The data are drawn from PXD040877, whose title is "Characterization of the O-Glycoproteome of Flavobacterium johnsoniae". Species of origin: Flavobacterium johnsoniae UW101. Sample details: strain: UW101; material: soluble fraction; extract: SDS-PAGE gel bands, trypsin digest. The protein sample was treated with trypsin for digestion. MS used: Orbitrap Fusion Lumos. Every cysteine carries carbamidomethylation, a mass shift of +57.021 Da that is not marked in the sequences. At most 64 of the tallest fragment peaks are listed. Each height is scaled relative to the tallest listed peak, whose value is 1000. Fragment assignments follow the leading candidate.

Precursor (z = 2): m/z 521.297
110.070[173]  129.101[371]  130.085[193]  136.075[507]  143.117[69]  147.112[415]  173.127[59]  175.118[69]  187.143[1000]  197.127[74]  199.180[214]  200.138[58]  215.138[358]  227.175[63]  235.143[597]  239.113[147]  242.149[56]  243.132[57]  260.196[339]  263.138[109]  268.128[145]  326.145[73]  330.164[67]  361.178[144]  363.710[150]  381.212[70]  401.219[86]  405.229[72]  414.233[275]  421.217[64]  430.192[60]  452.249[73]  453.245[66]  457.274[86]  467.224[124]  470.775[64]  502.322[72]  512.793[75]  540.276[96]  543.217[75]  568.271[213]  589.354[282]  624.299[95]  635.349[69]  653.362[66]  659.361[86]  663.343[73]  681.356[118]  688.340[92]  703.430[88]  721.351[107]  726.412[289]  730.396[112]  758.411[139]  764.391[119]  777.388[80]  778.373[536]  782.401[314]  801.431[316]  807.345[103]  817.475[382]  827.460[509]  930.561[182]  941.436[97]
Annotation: 147.11 y1, 260.20 y2, 502.32 y4, 589.35 y5, 726.41 y6, 363.71 y6++, 827.46 y7, 414.23 y7++, 470.78 y8++, 215.14 b2, 453.25 b4, 540.28 b5, 653.36 b6, 782.40 b7, 129.10 y1-H2O, 130.09 y1-NH3, 405.23 y7-H2O++, 197.13 b2-H2O, 635.35 b6-H2O, 764.39 b7-H2O, 187.14 a2, 239.11 int(TH), 243.13 int(IE), 326.15 int(THS), 330.16 int(SIE), 467.22 int(HSIE), 110.07 immonium H
Putative IDs:
#1 TLTHSIEIK | confident
Elemental formula: C46H80N12O15
From protein: OsmC family protein (Fjoh_3491, A5FE67)
Protein positions: 119-127
Precursor neutral mass: 1040.579 Da
Stretches of unproven order: none